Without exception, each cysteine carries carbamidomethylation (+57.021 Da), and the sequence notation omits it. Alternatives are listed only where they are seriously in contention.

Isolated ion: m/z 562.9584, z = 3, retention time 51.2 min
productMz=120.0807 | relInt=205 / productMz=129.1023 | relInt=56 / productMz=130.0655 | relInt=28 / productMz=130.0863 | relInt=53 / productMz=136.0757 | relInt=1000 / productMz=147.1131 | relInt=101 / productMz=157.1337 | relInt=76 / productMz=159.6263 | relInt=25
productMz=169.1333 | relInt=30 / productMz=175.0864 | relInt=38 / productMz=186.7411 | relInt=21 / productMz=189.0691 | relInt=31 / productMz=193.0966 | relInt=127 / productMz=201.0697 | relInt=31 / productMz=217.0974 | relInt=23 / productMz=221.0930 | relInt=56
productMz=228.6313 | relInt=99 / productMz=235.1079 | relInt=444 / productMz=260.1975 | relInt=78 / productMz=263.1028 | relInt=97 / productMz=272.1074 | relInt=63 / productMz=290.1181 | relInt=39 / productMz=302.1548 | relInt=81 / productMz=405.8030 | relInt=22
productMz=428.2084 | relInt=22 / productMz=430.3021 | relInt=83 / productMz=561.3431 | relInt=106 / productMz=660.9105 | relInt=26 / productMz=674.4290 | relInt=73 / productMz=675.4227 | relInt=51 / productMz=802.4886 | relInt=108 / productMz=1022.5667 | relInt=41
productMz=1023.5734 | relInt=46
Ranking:
1. DFMSAIGYGAIMGLLK | 0.99
PTMs: none
Formula: C77H123N17O21S2
Calculated monoisotopic mass: 1685.8521 Da
Share of listed intensity explained: 85%
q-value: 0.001
Peak identities:
| m/z | ion |
|---|---|
| 147.1131 | y1 |
| 260.1975 | y2 |
| 430.3021 | y4 |
| 561.3431 | y5 |
| 674.4290 | y6 |
| 802.4886 | y8 |
| 1022.5667 | y10 |
| 263.1028 | b2 |
| 129.1023 | y1-H2O |
| 130.0863 | y1-NH3 |
| 235.1079 | a2 |
| 189.0691 | int MG |
| 193.0966 | int GY-CO |
| 221.0930 | int GY |
| 272.1074 | int MSA-H2O |
| 290.1181 | int MSA |
| 302.1548 | int IMG |
| 120.0807 | imm F |
| 136.0757 | imm Y |
| 1023.5734 | y10+i |

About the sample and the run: Proteolytic enzyme: trypsin. Which instrument and fragmentation? Q Exactive HF and HCD.